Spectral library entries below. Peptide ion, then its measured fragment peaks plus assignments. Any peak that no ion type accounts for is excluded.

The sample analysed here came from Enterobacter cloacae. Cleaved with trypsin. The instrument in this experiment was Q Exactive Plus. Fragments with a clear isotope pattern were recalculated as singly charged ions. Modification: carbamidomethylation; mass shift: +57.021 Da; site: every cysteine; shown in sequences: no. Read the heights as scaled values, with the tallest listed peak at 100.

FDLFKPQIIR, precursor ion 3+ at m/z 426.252
• [120.0813,100] = Imm-F
• [175.1194,7] = y_1+
• [201.1240,8] = int. DL-CO
• [226.1197,2] = int. PQ
• [229.1185,5] = int. DL
• [233.1658,7] = int. LF-CO
• [235.1081,9] = a_2+
• [261.1594,1] = int. LF
• [263.1028,7] = b_2+
• [276.1716,9] = int. FK
• [288.2049,2] = y_2+
• [305.1905,1] = y_5-NH3++
• [339.2040,2] = int. PQI
• [369.2375,2] = y_6-NH3++
• [401.2894,1] = y_3+
• [529.3480,1] = y_4+
• [609.3720,2] = y_5-NH3+
• [626.3997,85] = y_5+
• [754.4946,23] = y_6+
• [901.5637,3] = y_7+
• [1014.6493,4] = y_8+
• [1129.6769,9] = y_9+
Estimated probability: 99%

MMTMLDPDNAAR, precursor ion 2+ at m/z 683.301
• [104.0534,12] = Imm-M
• [175.1193,6] = y_1+
• [201.1237,21] = int. LD-CO
• [205.1008,8] = int. MT-CO
• [213.0874,3] = int. DP
• [215.0852,4] = int. MT-H2O
• [217.1373,3] = int. ML-CO
• [229.1186,31] = int. LD
• [233.0957,11] = int. MT
• [235.0936,18] = a_2+
• [245.1324,2] = int. ML
• [263.0883,15] = b_2+
• [346.1263,14] = b_3-H2O+
• [346.1790,2] = int. TML
• [364.1365,20] = b_3+
• [431.2378,15] = y_4+
• [461.2079,2] = int. TMLD
• [477.1636,2] = b_4-H2O+
• [546.2640,2] = y_5+
• [608.2642,2] = b_5+
• [626.2883,4] = y_6-NH3+
• [643.3167,100] = y_6+
• [758.3432,26] = y_7+
• [871.4283,24] = y_8+
• [1002.4676,13] = y_9+
• [1103.5167,21] = y_10+
• [1234.5570,2] = y_11+
Estimated probability: 99%

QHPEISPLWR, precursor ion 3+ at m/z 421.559
• [110.0718,97] = Imm-H
• [112.0874,11] = Imm-R-NH3
• [157.1086,8] = y_1-H2O+
• [158.0927,6] = y_1-NH3+
• [159.0913,5] = Imm-W
• [175.1193,60] = y_1+
• [248.1151,13] = b_2-H2O+
• [249.0977,22] = b_2-NH3+
• [266.1243,11] = b_2+
• [361.1979,29] = y_2+
• [474.2114,7] = b_4-H2O+
• [474.2820,28] = y_3+
• [475.1966,9] = b_4-NH3+
• [492.2196,11] = b_4+
• [571.3361,100] = y_4+
• [605.3032,8] = b_5+
Estimated probability: 99%